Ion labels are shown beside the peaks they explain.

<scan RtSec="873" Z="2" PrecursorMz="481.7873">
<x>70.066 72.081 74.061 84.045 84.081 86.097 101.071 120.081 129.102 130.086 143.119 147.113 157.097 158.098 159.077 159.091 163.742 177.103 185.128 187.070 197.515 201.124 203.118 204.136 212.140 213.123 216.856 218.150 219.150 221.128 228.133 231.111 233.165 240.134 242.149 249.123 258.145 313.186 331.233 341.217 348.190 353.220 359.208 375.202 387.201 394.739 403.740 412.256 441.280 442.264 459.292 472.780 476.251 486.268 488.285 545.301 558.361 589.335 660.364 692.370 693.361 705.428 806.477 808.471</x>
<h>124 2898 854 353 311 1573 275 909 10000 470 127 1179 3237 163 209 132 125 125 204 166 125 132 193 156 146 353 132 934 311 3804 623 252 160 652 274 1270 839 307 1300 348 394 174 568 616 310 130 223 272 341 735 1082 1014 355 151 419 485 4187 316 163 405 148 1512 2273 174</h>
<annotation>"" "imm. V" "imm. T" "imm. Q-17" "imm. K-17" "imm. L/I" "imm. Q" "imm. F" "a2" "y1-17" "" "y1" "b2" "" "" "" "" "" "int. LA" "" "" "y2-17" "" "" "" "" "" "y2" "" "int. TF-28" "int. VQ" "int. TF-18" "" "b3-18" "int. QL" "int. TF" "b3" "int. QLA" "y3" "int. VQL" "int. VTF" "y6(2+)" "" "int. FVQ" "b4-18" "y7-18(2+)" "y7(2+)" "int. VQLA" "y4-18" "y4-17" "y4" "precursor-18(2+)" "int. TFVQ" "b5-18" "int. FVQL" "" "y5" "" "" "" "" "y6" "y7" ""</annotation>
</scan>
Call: GVTFVQLAK
Confidence: high
Modifications: none
Molecular formula: C45H75N11O12
Calculated mass: 961.5597 Da
Mass error: +0.4 ppm
Share of listed intensity explained: 90%
Bond coverage: 7 of 8
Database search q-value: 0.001
Measured neutral mass: 961.560 Da

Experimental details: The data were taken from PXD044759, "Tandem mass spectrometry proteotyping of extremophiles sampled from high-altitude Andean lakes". Conditions of this sample: organism: unclassified Chromatiaceae bacterium; strain: isolate SS13; material: cells. The sample was digested using trypsin. The spectra were recorded on Q Exactive HF.